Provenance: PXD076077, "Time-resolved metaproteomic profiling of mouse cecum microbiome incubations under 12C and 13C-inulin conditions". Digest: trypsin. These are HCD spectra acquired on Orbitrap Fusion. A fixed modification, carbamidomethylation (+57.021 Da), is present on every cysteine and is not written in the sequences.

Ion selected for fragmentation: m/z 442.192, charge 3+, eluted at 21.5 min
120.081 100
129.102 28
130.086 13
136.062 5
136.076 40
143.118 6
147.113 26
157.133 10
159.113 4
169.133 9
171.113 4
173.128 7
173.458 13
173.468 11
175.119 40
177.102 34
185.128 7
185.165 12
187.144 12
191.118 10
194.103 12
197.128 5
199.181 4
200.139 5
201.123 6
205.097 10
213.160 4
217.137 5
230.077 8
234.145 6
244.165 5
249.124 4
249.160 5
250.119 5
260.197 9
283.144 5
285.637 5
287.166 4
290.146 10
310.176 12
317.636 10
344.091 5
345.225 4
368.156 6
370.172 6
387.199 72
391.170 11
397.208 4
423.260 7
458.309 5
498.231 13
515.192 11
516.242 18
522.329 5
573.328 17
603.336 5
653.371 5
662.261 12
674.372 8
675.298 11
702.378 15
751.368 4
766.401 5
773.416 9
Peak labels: y1 +R at 175.119, y2 +D at 290.146, y3 +P at 387.199, y3^2 at 194.103, y4 +E at 516.242, b3 +TEH at 368.156, b4 +M(ox) at 515.192, b5 +F at 662.261, y3-17 at 370.172, y4-18 at 498.231, imm. F at 120.081
Peptide: TEHM(ox)FFEPDR
Conf.: 99%
Calculated monoisotopic mass: 1323.5554 Da
Matched intensity: 38%
Bond coverage: 7 of 9
Precursor neutral mass: 1323.554 Da
Residues whose order the peaks leave open: T1-H3